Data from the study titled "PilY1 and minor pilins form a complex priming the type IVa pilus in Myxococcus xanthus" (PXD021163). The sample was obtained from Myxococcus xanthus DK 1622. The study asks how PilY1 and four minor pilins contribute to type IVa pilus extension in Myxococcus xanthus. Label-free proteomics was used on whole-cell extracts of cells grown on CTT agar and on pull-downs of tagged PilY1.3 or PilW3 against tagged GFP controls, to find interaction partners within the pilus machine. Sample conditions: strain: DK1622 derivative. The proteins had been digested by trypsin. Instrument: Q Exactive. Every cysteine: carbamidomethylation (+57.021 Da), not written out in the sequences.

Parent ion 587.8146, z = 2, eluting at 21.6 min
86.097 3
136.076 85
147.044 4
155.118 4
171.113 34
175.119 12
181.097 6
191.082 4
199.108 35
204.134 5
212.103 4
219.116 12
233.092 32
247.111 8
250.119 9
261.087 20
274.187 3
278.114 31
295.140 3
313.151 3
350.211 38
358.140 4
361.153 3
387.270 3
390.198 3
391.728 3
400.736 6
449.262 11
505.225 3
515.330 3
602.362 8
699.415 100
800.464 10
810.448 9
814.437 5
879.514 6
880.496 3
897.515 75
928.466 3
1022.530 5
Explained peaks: 175.119 is y_1 | 274.187 is y_2 | 387.270 is y_3 | 515.330 is y_4 | 602.362 is y_5 | 699.415 is y_6 | 350.211 is y_6++ | 800.464 is y_7 | 400.736 is y_7++ | 897.515 is y_8 | 449.262 is y_8++ | 278.114 is b_2 | 391.728 is y_7-H2O++ | 880.496 is y_8-NH3 | 261.087 is b_2-NH3 | 358.140 is b_3-NH3 | 250.119 is a_2 | 171.113 is internal PT-CO | 181.097 is internal PT-H2O | 199.108 is internal PT | 212.103 is internal NP | 295.140 is internal NPT-H2O | 313.151 is internal NPT | 86.097 is imm. L/I | 136.076 is imm. Y
Candidates, best first:
* YNPTPSQIVR - 0.99
Mods: none
Formula: C52H83N15O16
Calculated mass: 1173.6142 Da
Matched intensity: 83%
Protein match: Membrane protein (MXAN_4134, Q1D4W4)
Protein's organism: Myxococcus xanthus
Order not shown by the fragments: Y1-N2